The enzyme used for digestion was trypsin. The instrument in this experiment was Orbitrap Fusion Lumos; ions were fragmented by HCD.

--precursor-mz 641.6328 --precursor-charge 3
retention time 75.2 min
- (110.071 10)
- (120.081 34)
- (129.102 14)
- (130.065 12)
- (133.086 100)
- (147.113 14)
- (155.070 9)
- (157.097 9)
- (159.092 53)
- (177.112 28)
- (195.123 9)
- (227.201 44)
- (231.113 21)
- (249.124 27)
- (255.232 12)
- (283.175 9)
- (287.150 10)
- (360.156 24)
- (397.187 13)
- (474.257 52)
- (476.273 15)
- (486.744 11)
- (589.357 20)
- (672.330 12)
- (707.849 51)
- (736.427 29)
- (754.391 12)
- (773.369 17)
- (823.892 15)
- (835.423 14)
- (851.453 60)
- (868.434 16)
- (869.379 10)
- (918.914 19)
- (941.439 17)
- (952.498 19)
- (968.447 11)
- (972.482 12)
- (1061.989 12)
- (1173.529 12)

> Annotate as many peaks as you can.
147.113 y1; 474.257 y4; 835.423 y7; 972.482 y8; 486.744 y8^2; 672.330 y11^2; 707.849 y12^2; 773.369 y13^2; 823.892 y14^2; 129.102 y1-18; 360.156 b3-18; 249.124 a2; 110.071 immonium H; 120.081 immonium F

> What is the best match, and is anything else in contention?
EFTMAEIEHFVDPTEK, probability 99%

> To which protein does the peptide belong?
Glycine--tRNA ligase (Gars1, Q9CZD3), residues 335 to 350.

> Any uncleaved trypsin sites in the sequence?
No.

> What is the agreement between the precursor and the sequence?
Against the calculated m/z of 641.6329, the error is -0.1 ppm.